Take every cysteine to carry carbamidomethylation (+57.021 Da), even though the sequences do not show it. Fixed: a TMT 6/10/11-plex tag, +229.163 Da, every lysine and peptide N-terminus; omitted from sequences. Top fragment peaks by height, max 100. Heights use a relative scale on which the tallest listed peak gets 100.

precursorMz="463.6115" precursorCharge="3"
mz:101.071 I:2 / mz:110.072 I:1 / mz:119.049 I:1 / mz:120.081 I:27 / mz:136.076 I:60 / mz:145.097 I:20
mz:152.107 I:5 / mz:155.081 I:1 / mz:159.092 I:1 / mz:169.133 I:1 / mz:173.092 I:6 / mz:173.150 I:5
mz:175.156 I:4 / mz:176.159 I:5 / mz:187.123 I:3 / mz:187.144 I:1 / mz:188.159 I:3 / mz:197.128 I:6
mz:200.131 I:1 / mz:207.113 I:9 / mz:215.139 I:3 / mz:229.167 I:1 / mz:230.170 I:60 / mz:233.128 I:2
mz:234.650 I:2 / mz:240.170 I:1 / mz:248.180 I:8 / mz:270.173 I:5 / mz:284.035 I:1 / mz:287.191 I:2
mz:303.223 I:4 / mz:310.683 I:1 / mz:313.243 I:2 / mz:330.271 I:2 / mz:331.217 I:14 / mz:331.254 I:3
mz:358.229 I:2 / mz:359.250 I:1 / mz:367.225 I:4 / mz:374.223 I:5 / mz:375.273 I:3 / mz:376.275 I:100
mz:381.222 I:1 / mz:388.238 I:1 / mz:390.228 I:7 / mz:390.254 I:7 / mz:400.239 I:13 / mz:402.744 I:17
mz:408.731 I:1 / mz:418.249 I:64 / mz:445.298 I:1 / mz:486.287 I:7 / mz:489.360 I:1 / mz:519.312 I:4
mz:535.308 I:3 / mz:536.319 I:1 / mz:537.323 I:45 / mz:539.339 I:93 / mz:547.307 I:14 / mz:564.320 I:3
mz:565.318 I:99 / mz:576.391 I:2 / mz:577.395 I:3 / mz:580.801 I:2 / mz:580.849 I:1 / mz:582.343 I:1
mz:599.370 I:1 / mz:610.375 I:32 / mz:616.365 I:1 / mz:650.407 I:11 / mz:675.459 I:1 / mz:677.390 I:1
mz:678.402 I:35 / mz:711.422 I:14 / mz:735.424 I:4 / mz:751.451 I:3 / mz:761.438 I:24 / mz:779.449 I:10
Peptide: TSFLTAYK (prob. 0.99)
Mods: only the fixed ones | Calculated mass: 1387.8117 Da | Precursor error: +0.7 ppm | Backbone bonds with an ion: 7 of 7 | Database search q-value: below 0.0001 | Protein match: Dedicator of cytokinesis protein 2 (Dock2, Q8C3J5) | Location: 1466-1473 | Taxon: Mus musculus | Precursor neutral mass: 1387.813 Da
Fragment annotation: 376.28 (y1 +K), 539.34 (y2 +Y), 270.17 (y2++), 610.38 (y3 +A), 711.42 (y4 +T), 486.29 (y6++ +FL), 331.22 (b1 +T), 418.25 (b2 +S), 565.32 (b3 +F), 678.40 (b4 +L), 779.45 (b5 +T), 359.25 (y1-NH3), 400.24 (b2-H2O), 547.31 (b3-H2O), 761.44 (b5-H2O), 303.22 (a1), 390.25 (a2), 537.32 (a3), 650.41 (a4), 751.45 (a5), 145.10 (int. TA-CO), 155.08 (int. TA-H2O), 173.09 (int. TA), 187.14 (int. LT-CO), 197.13 (int. LT-H2O), 215.14 (int. LT), 120.08 (immonium F), 136.08 (immonium Y), 230.17 (whole tag)

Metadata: Sample: Mus musculus. Experimental condition: material: CD4+ T cell blasts; extract: streptavidin affinity purification; mixed: p110δ-AviTag vs control pull-down, unstimulated vs TCR-stimulated. Cleavage enzyme: trypsin. Measured on Q Exactive Plus (HCD).